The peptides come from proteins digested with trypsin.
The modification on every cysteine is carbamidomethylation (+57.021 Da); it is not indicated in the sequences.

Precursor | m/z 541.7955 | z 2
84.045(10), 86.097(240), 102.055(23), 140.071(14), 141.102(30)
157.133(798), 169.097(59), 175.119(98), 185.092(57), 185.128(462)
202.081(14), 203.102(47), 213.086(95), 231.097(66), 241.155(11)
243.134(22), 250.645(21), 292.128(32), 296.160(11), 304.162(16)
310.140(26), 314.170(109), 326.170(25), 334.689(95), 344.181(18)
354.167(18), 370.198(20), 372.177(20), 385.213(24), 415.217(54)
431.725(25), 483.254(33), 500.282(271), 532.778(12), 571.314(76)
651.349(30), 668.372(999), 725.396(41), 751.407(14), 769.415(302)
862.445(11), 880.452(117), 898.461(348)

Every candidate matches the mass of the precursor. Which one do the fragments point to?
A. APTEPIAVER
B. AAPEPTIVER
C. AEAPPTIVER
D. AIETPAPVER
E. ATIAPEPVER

Option D: AIETPAPVER. Totals of matched b and y ions: 3 for A, 2 for B, 2 for C, 12 for D and 3 for E.

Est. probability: 0.99
Fragment annotation:
175.119: y1
304.162: y2
500.282: y4
571.314: y5
668.372: y6
334.689: y6++
769.415: y7
385.213: y7++
898.461: y8
185.128: b2
314.170: b3
415.217: b4
483.254: y4-NH3
651.349: y6-NH3
751.407: y7-H2O
880.452: y8-H2O
296.160: b3-H2O
157.133: a2
141.102: PA-CO internal
169.097: PA internal
203.102: ET-CO internal
213.086: ET-H2O internal
231.097: ET internal
243.134: IE internal
326.170: PVE internal
344.181: IET internal
84.045: imm E-H2O
86.097: imm L/I
102.055: imm E